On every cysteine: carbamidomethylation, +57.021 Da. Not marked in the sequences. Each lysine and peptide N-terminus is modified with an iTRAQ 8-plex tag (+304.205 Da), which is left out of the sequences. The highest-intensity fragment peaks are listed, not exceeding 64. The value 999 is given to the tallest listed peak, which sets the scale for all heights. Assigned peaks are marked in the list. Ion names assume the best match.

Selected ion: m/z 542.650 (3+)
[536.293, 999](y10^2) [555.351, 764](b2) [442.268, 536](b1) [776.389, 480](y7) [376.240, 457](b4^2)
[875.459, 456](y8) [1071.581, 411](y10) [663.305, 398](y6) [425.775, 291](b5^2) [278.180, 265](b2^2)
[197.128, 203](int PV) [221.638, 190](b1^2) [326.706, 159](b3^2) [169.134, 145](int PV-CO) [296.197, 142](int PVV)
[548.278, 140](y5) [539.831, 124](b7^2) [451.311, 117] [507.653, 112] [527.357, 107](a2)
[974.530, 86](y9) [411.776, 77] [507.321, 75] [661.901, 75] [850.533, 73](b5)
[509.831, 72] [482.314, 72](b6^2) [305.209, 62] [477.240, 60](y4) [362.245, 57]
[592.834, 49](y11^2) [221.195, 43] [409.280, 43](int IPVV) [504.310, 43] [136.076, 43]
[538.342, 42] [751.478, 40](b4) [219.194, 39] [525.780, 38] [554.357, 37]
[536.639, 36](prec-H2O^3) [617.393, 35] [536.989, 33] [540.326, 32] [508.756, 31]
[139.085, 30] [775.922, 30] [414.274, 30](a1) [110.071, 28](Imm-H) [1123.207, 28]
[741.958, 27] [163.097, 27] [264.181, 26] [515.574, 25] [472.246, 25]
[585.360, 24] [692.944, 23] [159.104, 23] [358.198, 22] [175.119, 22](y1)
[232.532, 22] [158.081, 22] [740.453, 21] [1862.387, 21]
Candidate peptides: {"HIPVVLDATNSR": "99%"}
Calculated monoisotopic mass: 1624.9204 Da
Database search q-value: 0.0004
Protein match: Uncharacterized protein (PHATRDRAFT_46993, B7G231)
Location: 135-146
Taxon: Phaeodactylum tricornutum
Measured neutral mass: 1624.928 Da

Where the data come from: The specimen is from Phaeodactylum tricornutum. Recorded for this sample: material: cells. Digested with trypsin. Instrument: LTQ Orbitrap Velos.